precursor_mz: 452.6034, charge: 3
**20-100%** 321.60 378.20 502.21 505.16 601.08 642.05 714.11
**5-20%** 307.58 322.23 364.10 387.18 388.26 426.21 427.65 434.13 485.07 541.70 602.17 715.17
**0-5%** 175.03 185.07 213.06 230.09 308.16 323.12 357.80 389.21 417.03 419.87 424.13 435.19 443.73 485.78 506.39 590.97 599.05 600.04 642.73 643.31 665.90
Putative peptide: [+304.2071]-AEHIVDLVR, probability 99%
Share of listed intensity explained: 80%; Observed mass: 1354.788 Da
Peak assignments:
175.03 y1
321.60 b3++
357.80 y6++
378.20 b4++
387.18 y3
426.21 y7++
427.65 b5++
485.07 b6++ or y4-NH3
502.21 y4
505.16 b2
541.70 b7++
601.08 y5
602.17 y5 13C
642.05 b3
714.11 y6
715.17 y6 13C

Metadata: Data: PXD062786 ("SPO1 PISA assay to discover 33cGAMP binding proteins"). Sample: Bacillus phage SPO1. Sample conditions: material: phage-infected cell lysate; extract: soluble protein after heat treatment (PISA); multiplexed conditions: buffer control, 3′3′-cGAMP 200 µM, 3′3′-cGG 200 µM; heat gradient 48–58 °C. Digestion: trypsin. The mass spectrometer used was Orbitrap Eclipse, with CID as the fragmentation method. Expect fragment mass errors of up to 0.5 m/z.